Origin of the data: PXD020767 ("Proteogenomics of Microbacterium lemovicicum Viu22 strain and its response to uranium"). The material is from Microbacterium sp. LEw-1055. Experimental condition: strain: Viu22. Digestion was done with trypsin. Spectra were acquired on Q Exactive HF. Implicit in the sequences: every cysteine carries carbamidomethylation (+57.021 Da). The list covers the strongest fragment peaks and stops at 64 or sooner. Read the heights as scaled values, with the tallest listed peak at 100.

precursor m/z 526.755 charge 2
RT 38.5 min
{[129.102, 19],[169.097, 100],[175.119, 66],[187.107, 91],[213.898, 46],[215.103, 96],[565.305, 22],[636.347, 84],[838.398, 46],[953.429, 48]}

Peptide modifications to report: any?
Negative.

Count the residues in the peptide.
Its length is 9 residues.

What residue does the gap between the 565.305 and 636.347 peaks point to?
gap=71.042; residue=alanine (A); residue mass=71.037

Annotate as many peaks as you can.
175.12 is y1+ +R, 565.31 is y4+ +NYL, 636.35 is y5+ +A, 838.40 is y7+ +SD, 953.43 is y8+ +D, 215.10 is b2+ +VD, 187.11 is a2+

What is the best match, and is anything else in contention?
1. VDSDANYLR, 99%

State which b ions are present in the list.
b2.

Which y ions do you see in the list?
y1, y4, y5, y7 and y8.